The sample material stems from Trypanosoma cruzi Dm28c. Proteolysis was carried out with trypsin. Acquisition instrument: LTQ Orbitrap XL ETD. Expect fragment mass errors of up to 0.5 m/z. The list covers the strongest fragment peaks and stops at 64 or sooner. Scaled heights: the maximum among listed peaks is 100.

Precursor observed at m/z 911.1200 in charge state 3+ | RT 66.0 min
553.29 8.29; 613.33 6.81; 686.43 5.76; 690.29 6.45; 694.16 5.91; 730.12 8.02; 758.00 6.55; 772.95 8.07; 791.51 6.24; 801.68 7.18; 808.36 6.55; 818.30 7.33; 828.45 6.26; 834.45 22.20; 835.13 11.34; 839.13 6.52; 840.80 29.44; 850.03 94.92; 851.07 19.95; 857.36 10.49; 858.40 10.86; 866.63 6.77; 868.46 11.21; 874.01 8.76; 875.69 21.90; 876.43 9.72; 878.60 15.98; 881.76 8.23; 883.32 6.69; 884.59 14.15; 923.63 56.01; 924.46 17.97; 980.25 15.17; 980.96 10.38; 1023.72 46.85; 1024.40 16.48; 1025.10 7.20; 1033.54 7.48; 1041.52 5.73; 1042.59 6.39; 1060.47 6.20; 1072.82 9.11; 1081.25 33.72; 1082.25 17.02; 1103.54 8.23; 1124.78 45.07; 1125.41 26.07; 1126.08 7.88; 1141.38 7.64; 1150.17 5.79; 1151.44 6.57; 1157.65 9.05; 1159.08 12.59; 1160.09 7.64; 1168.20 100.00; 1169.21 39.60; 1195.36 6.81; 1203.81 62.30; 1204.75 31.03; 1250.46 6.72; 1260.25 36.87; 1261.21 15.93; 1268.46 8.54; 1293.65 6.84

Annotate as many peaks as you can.
m/z 613.33: y(4)+
m/z 1157.65: y(9)+
m/z 758.00: y(12)++ +DIE
m/z 801.68: y(13)++ +S
m/z 850.03: y(14)++ +P
m/z 923.63: y(15)++ +F
m/z 980.25: y(16)++ +L
m/z 1023.72: y(17)++ +S
m/z 1081.25: y(18)++ +D
m/z 1168.20: y(20)++ +SS
m/z 1203.81: y(21)++ +A
m/z 1260.25: y(22)++ +L
m/z 686.43: b(7)+
m/z 1033.54: b(10)+ +SLF
m/z 1159.08: y(20)-H2O++
m/z 553.29: b(6)-H2O+
m/z 868.46: b(9)-H2O+
m/z 840.80: y(22)+++ or y(14)-H2O++
m/z 1124.78: y(19)++ or b(21)-H2O++

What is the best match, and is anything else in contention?
#1 VLLASSDSLFPSDIENEATEFYKR (prob. 99%)

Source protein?
CCR4-NOT transcription complex subunit 1 (TCDM_05609, V5BDS3), residues 620 to 643.